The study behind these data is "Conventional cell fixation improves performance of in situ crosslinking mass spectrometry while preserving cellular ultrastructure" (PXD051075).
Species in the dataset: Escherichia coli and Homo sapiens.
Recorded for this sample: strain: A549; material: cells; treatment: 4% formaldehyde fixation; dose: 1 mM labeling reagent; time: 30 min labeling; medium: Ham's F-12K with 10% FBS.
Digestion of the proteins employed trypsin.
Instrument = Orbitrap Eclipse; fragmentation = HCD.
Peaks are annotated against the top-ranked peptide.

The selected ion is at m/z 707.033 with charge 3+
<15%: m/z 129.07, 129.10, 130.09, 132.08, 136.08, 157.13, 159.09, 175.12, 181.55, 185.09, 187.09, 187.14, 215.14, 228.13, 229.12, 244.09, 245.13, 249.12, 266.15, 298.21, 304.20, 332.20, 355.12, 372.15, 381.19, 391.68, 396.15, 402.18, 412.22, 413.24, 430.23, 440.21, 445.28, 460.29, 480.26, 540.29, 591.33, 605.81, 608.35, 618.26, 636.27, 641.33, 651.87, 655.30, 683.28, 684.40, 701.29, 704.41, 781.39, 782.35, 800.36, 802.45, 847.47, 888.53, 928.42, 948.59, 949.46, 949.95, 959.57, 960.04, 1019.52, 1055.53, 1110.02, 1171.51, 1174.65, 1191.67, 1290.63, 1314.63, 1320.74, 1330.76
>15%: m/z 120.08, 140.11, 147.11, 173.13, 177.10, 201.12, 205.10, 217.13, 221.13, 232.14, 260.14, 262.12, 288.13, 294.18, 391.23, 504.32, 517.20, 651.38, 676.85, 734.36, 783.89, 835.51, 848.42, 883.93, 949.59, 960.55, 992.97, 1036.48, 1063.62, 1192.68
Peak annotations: 120.08 is F immonium; 129.10 is y1-H2O; 130.09 is y1-NH3; 147.11 is y1; 159.09 is W immonium; 260.14 is a2; 288.13 is b2; 294.18 is y2; 372.15 is internal QQD; 391.23 is y3; 402.18 is b3; 412.22 is internal PSVQ; 413.24 is internal DIK(prop); 445.28 is internal IK(prop)F; 504.32 is y4; 517.20 is b4; 651.38 is y5; 655.30 is internal PSVQQD; 683.28 is b6-H2O; 701.29 is b6; 782.35 is b7-H2O; 800.36 is b7; 835.51 is y6; 928.42 is b8; 948.59 is y7; 949.59 is y7 13C; 1063.62 is y8; 1171.51 is b10; 1174.65 is y9-NH3; 1191.67 is y9
What it could be:
- TWNDPSVQQDIK(prop)FLPFK (0.90)
Theoretical neutral mass: 2118.0786 Da; Bonds covered: 14 of 16; Neutral mass: 2118.077 Da